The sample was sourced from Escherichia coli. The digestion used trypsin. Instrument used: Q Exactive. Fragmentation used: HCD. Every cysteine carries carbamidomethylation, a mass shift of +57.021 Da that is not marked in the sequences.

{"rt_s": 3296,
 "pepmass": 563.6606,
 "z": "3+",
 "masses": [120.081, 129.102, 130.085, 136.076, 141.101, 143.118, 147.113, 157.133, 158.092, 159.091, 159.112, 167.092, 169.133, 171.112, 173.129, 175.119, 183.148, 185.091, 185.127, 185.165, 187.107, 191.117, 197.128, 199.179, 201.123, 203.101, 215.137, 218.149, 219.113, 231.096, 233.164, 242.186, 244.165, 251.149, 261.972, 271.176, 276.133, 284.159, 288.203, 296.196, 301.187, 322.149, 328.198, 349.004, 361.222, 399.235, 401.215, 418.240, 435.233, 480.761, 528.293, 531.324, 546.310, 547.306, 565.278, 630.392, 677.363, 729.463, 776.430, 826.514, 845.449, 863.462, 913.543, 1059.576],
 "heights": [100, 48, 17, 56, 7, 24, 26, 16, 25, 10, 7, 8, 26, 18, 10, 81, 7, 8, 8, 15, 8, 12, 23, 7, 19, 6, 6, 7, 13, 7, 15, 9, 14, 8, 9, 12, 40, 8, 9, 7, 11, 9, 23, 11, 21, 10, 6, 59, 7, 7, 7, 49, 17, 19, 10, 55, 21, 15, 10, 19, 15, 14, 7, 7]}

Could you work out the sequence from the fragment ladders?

The precursor at m/z 563.6606, charge 3+, has a neutral mass of 1687.960 Da.

y ladder (C-terminus first), start = water + proton (19.018):
y1 175.119: +156.101 = R
y3 361.222: +186.103 = a gap that fits S + V (order open)
y4 418.240: +57.018 = G
y5 531.324: +113.084 = L/I
y6 630.392: +99.068 = V
y7 729.463: +99.071 = V
y8 826.514: +97.051 = P
y9 913.543: +87.029 = S
Step from the last y ion to MH+: 775.42 = residues not identified by this step

b series, read from the N-terminus, starting from a proton (1.007):
b2 185.091: +184.084 = a gap that fits P + S (order open)
b3 322.149: +137.058 = H
b4 435.233: +113.084 = L/I
b6 677.363: +242.130 = a gap that fits E + L/I, or K + N (order open)
b7 776.430: +99.067 = V
b8 863.462: +87.032 = S
b10 1059.576: +196.114 = a gap that fits P + V (order open)

So far the sequence reads <184.084>HL<242.130>VSPVVLG<186.103>R, with masses in place of the unread parts. Any L could be I.

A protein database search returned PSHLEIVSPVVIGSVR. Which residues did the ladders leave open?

PS weighs 184.085, for the gap of 184.084.
EI weighs 242.127, for the gap of 242.130.
SV weighs 186.100, for the gap of 186.103.
The whole peptide comes to 1687.962 Da, against 1687.960 measured.

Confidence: firm
Peak identities:
158.092 y1-NH3
175.119 y1
185.091 b2
284.159 int VSP
296.196 int PVV
322.149 b3
361.222 y3
401.215 y4-NH3
418.240 y4
435.233 b4
480.761 b9^2
531.324 y5
630.392 y6
677.363 b6
729.463 y7
776.430 b7
826.514 y8
845.449 b8-H2O
863.462 b8
913.543 y9
1059.576 b10